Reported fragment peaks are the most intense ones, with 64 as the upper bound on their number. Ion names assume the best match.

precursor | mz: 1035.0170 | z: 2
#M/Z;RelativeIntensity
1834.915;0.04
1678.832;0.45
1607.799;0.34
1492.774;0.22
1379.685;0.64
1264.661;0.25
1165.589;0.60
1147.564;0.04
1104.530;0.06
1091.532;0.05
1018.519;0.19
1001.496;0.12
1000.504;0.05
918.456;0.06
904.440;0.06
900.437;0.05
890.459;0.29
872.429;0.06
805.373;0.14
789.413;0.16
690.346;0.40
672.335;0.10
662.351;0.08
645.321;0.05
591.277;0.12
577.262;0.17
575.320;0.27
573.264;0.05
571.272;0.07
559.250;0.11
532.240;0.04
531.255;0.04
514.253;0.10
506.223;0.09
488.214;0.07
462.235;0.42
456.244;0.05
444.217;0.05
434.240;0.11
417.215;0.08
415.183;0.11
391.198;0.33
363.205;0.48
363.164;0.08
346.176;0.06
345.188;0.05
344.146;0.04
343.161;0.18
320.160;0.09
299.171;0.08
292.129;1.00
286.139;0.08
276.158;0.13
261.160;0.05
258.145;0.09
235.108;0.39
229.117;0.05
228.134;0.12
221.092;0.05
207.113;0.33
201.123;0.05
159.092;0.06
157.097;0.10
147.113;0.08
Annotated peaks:
y1 +K	147.11
y2 +E	276.16
y4 +LW	575.32
y6 +VD	789.41
y7 +T	890.46
y8 +Q	1018.52
y9 +F	1165.59
y10 +V	1264.66
y12 +ID	1492.77
y14 +AD	1678.83
y16 +GV	1834.92
b2 +AY	235.11
b3 +G	292.13
b4 +V	391.20
b5 +A	462.24
b6 +D	577.26
b7 +I	690.35
b8 +D	805.37
b9 +V	904.44
b13	1379.69
b15 +DL	1607.80
y2-18	258.15
y8-18	1000.50
y8-17	1001.50
b6-18	559.25
b7-18	672.34
a2	207.11
a4	363.21
a5	434.24
a7	662.35
int. GV	157.10
int. TV	201.12
int. YG	221.09
int. GVA	228.13
int. DI	229.12
int. VAD	286.14
int. YGV	320.16
int. GVAD	343.16
int. DID	344.15
int. ADID	415.18
immonium W	159.09
Assignment: AYGVADIDVFQTVDLWEK (confidence 99%)
Elemental formula: C96H141N21O30
Theoretical neutral mass: 2068.0153 Da
Precursor mass error: +2.0 ppm
Explained intensity: 86%
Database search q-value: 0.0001
Source protein: Calponin-homology (CH) domain-containing protein (PSYICH_LOCUS7591, A0A9P0CUG5)
Organism: Psylliodes chrysocephalus

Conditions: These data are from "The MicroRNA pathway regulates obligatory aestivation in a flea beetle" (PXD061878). Taxon: Psylliodes chrysocephalus. The protease here was trypsin. Recorded with HCD fragmentation (instrument: Q Exactive).